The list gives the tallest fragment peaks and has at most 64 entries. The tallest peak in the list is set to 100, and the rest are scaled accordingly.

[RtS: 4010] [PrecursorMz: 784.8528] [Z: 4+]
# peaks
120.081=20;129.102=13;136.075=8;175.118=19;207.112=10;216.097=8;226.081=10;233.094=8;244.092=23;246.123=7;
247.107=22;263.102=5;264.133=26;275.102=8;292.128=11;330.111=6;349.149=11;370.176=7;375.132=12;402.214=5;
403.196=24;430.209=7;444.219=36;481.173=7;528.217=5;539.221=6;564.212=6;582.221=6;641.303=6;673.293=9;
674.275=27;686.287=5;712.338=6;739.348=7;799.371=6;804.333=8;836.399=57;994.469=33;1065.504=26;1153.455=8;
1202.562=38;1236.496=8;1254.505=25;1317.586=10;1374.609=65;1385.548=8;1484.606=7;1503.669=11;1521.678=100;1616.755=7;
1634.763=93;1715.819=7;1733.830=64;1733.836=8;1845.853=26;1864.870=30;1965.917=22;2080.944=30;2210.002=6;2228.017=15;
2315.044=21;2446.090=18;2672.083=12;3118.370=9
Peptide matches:
- QYGVNEMSFDTMVLFGDHAASPHGTPGDR [firm]
Monoisotopic mass: 3135.3815 Da
Intensity explained: 79%
Cleavages seen: 20 of 28
Protein: Uncharacterized peptidase SAV1708 (SAV1708, Q99TF5)
Organism: Staphylococcus aureus
Measured neutral mass: 3135.382 Da
Residues whose order the peaks leave open: Q1-Y2, V4-E6, A20-S21, H23-T25, P26-D28
Assignments: {"120.08": "F immonium", "136.08": "Y immonium", "175.12": "y1", "216.10": "internal NE-CO", "226.08": "internal NE-H2O", "233.09": "internal TM", "244.09": "internal NE", "263.10": "internal FD", "264.13": "a2", "275.10": "b2-NH3", "292.13": "b2", "349.15": "b3", "370.18": "y7++", "375.13": "internal NEM", "430.21": "b4-H2O", "444.22": "y4", "481.17": "internal MSFD", "673.29": "b6-H2O", "674.28": "b6-NH3", "739.35": "y7", "804.33": "b7-H2O", "836.40": "y8", "994.47": "y10", "1065.50": "y11", "1153.46": "b10-H2O", "1202.56": "y12", "1254.51": "b11-H2O", "1317.59": "y13", "1374.61": "y14", "1385.55": "b12-H2O", "1484.61": "b13-H2O", "1503.67": "y15-H2O", "1521.68": "y15", "1616.76": "y16-H2O", "1634.76": "y16", "1715.82": "y17-H2O", "1733.84": "y17", "1864.87": "y18", "1965.92": "y19", "2080.94": "y20", "2210.00": "y21-H2O", "2228.02": "y21", "2315.04": "y22", "2446.09": "y23"}

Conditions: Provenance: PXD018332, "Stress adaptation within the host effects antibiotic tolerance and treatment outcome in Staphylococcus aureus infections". The material is from Staphylococcus aureus. Insoluble protein fraction digested with trypsin by microwave-assisted digestion (60°C, 30 min), dried, dissolved in 0.1% formic acid; nanoAcquity UPLC coupled to Q Exactive, HCD fragmentation. Conditions of this sample: extract: insoluble protein fraction, trypsin digest. The peptides result from digestion with trypsin. For these measurements the instrument was Q Exactive.